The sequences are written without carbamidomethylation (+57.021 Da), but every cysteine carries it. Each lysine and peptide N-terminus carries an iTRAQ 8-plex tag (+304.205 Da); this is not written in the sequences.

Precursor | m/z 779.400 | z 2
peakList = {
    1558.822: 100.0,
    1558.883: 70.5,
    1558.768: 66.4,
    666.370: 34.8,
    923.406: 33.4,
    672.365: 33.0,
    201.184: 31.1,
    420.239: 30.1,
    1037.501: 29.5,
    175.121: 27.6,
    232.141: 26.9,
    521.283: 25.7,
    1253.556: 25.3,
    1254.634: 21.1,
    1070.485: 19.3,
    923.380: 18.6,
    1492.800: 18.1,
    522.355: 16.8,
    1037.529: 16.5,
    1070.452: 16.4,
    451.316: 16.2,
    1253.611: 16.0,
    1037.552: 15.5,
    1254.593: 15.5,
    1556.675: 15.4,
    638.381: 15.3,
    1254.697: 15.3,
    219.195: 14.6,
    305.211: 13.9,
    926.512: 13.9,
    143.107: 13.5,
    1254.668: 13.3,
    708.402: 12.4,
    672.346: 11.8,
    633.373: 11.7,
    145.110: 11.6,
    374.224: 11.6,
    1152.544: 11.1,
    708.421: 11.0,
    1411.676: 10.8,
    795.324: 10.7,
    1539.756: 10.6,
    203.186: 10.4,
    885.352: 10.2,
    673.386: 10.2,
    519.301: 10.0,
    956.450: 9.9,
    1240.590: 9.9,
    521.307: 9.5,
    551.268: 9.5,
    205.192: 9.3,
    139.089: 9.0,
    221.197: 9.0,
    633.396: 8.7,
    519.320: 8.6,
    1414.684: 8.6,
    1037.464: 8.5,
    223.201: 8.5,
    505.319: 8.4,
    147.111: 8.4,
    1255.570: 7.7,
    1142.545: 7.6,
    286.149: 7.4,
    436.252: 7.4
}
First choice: TDGSYGAWIQR
Probability: 90%
Other contenders: none
Calculated monoisotopic mass: 1556.7890 Da; Bonds covered: 6 of 10; Source protein: C4a anaphylatoxin (A0ABI7YU38); Location: 1166-1176; Protein's organism: Felis catus; Precursor neutral mass: 1556.785 Da
Assignments: 175.121 is y1, 521.283 is b2, 1037.529 is y9, 305.211 is intact tag, 1152.544 is y10, 673.386 is y5, 956.450 is b7, 1142.545 is b8, 286.149 is y2-NH3

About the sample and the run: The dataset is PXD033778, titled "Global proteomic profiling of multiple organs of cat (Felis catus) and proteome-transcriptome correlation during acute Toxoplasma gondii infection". Sample organism: Felis catus. Recorded for this sample: time: 7 days post-infection. The digest was prepared with trypsin. The instrument in this experiment was TripleTOF 5600.